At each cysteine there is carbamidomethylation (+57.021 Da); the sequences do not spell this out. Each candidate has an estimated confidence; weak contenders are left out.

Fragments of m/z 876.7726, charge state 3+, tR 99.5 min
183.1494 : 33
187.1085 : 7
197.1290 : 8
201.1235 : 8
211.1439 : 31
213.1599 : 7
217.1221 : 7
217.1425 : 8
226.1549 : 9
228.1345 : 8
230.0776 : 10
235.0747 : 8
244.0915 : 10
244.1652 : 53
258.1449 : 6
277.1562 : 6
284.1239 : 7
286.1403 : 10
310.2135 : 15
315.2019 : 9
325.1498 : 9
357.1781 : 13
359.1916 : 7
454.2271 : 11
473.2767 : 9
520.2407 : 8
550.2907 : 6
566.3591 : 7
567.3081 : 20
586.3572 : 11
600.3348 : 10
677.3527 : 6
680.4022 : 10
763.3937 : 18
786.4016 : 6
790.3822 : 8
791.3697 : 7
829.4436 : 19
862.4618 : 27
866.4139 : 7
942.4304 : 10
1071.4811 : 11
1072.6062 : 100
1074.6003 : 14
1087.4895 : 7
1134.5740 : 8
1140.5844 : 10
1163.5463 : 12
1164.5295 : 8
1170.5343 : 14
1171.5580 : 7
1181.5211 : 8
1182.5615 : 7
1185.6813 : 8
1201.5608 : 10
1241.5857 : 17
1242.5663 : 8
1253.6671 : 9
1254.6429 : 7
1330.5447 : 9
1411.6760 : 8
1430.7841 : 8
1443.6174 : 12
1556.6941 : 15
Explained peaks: {"y2-H2O": 226.1549, "b2": 235.0747, "y2": 244.1652, "int(PLV)": 310.2135, "int(LNE)": 357.1781, "y3": 359.1916, "int(PLNE)": 454.2271, "int(PLVY)": 473.2767, "int(YIQD)": 520.2407, "int(PLNEL)": 567.3081, "int(PLVYI)": 586.3572, "y5": 600.3348, "y6": 763.3937, "y7": 862.4618, "y9": 1072.6062, "y10": 1185.6813, "b21++": 1241.5857, "b11": 1330.5447, "b12": 1443.6174, "b13": 1556.6941}
ID: SM[Oxidation]DENFHPLNELIPLVYIQDPK [good, 90%]
Modified residues: oxidation on M2
Elemental formula: C119H182N28O37S
Precursor error: +0.7 ppm
Intensity explained: 47%
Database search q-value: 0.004
Protein: Alpha-2-macroglobulin (A2M, P01023)
Species: Homo sapiens
Neutral mass: 2627.296 Da

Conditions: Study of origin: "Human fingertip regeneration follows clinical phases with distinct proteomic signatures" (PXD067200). Biological source: Homo sapiens. Experimental condition: material: wound fluid; clinical group: fingertip amputation wound; treatment: silicone finger cap. Enzyme: trypsin. Mass spectrometer used: Q Exactive HF.